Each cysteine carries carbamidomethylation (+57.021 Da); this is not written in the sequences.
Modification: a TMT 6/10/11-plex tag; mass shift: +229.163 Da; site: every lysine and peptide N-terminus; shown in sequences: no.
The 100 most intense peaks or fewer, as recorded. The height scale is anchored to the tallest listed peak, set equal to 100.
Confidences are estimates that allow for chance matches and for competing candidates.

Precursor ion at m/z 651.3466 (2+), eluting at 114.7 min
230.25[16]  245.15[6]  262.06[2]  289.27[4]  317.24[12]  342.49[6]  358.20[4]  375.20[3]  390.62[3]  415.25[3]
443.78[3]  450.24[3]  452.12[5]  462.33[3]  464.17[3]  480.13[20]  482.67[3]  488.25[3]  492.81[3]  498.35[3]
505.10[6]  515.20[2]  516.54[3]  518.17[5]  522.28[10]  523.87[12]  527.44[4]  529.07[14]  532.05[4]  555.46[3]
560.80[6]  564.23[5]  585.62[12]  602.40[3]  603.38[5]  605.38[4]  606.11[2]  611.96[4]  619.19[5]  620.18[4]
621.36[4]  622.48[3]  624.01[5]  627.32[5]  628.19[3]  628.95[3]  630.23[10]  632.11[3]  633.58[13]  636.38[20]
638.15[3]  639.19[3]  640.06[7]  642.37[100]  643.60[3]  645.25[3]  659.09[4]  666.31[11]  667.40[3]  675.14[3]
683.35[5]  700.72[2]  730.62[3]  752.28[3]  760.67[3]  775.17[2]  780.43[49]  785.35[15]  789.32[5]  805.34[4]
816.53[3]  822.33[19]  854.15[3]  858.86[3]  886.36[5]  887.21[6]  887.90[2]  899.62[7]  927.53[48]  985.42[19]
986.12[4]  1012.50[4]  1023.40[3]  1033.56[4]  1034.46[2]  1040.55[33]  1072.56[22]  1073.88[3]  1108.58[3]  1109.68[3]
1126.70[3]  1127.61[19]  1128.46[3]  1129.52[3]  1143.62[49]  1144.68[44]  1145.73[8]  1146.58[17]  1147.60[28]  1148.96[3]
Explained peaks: y2+ = 262.06, y3+ = 375.20, y4+ = 522.28, y5+ = 636.38, y6+ = 822.33, y7+ = 985.42, b1+ = 317.24, b2+ = 480.13, b3+ = 666.31, b4+ = 780.43, b5+ = 927.53, b6+ = 1040.55, b7+ = 1127.61, y2-NH3+ = 245.15, y3-NH3+ = 358.20, b2-H2O+ = 462.33, a1+ = 289.27, prec-H2O++ = 642.37, b3+ isotope = 667.40, b7+ isotope = 1128.46
Match: SYWNFLSR (high, 99%)
Modified residues: only the fixed ones; Molecular formula: C59[13C]4H89N14[15N]O15; Calculated monoisotopic mass: 1300.6767 Da; Mass error: +1.5 ppm; Taxon: Paratrimastix pyriformis; Measured neutral mass: 1300.679 Da; Order taken from the database: none

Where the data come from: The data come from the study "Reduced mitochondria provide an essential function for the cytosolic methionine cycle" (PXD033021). Organism of origin: Paratrimastix pyriformis. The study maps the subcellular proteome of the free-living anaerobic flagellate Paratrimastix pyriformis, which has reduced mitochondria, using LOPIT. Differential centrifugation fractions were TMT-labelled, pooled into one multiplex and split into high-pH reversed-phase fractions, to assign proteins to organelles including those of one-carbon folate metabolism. Peptides were generated by digestion with trypsin. MS2 spectra: CID, acquired on Orbitrap Fusion. Low-resolution MS/MS; allow 0.5 m/z on fragment masses.